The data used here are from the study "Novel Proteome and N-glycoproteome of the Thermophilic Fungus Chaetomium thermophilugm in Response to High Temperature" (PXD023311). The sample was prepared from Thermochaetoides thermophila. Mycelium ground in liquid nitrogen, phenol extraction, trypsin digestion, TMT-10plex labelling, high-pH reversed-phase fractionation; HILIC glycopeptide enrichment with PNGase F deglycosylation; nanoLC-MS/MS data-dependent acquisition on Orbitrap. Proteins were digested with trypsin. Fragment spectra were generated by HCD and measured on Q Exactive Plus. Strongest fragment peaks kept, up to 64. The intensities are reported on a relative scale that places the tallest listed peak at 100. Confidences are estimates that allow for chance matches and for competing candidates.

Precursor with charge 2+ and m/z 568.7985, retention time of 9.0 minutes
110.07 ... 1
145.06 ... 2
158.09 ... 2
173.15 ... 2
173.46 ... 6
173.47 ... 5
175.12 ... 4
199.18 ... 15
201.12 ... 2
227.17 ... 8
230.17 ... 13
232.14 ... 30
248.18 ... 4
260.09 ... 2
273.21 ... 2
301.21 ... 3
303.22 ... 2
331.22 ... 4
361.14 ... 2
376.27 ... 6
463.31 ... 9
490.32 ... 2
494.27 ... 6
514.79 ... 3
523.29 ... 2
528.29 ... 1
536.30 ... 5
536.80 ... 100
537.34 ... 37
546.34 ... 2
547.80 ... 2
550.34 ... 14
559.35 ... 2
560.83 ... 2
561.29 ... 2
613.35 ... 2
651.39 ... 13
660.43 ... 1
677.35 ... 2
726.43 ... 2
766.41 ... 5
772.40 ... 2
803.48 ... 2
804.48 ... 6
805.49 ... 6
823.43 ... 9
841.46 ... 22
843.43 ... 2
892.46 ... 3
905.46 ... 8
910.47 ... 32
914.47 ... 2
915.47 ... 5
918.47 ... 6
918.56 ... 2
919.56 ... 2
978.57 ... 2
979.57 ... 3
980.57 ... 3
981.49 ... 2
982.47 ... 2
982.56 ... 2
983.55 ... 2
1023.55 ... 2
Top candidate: [+229.1629]-AM[+15.9949]QTLN[+0.9840]GR - moderate
Assigned peaks:
175.12,y_1+
232.14,y_2+
301.21,b_1+
677.35,b_4+
905.46,b_6+
158.09,y_1-NH3+
772.40,y_7-CH4SO+
613.35,b_4-CH4SO+
726.43,b_5-CH4SO+
841.46,b_6-CH4SO+
273.21,a_1+
536.80,p-CH4SO++
230.17,intact tag